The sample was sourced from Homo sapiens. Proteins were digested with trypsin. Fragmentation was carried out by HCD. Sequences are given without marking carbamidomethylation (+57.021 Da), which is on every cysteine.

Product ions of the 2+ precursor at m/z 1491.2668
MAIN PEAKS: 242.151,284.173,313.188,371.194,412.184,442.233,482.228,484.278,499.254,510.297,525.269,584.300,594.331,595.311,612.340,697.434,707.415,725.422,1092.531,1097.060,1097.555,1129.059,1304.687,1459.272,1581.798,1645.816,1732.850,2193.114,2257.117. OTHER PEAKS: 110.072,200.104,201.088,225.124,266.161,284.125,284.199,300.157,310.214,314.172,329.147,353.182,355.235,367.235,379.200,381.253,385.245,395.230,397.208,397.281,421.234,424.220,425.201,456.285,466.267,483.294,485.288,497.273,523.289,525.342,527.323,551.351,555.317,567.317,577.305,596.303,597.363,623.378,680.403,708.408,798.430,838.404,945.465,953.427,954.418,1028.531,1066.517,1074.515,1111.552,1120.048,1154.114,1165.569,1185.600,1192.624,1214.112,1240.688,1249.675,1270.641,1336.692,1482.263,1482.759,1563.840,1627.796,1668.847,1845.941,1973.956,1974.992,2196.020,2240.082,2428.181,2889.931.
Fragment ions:
ion	m/z
y2	284.173
y3	421.234
y4	584.300
y6	798.430
y7	945.465
y8	1092.531
y10	1304.687
y13	1645.816
y14	1732.850
y15	1845.941
y19	2257.117
y19(2+)	1129.059
y20(2+)	1185.600
y21(2+)	1214.112
y22(2+)	1270.641
b2	242.151
b3	313.188
b4	442.233
b5	555.317
b6	612.340
b7	725.422
b12	1249.675
y2-H2O	266.161
y8-CH4SO	1028.531
y8-H2O	1074.515
y10-CH4SO	1240.688
y13-H2O	1627.796
y14-CH4SO	1668.847
y19-CH4SO	2193.114
y19-NH3	2240.082
y19-CH4SO(2+)	1097.060
y19-H2O(2+)	1120.048
b2-NH3	225.124
b4-H2O	424.220
b4-NH3	425.201
b6-H2O	594.331
b6-NH3	595.311
b7-H2O	707.415
a5	527.323
parent-CH4SO(2+)	1459.272
parent-H2O(2+)	1482.263
parent-NH3(2+)	1482.759
internal QA	200.104
internal AE	201.088
internal PGE	284.125
internal LGI	284.199
internal ELG	300.157
internal AEL	314.172
internal QAE	329.147
internal EQI-H2O	353.182
internal EQI	371.194
internal LGIP	381.253
internal IPGE	397.208
internal PGEQ	412.184
internal PGEQI	525.269
imm. H	110.072
y19-CH4SO(2+) 13C	1097.555
Proposed peptide: LQAELGIPGEQISPEDIVFM(ox)TIYHHK
Estimated probability: 99%
Cleavages seen: 16 of 25
Neutral mass: 2980.519 Da
Residues the ladder does not order: L1-Q2, P8-Q11, P14-D16, I17-V18, T21-I22, H25-K26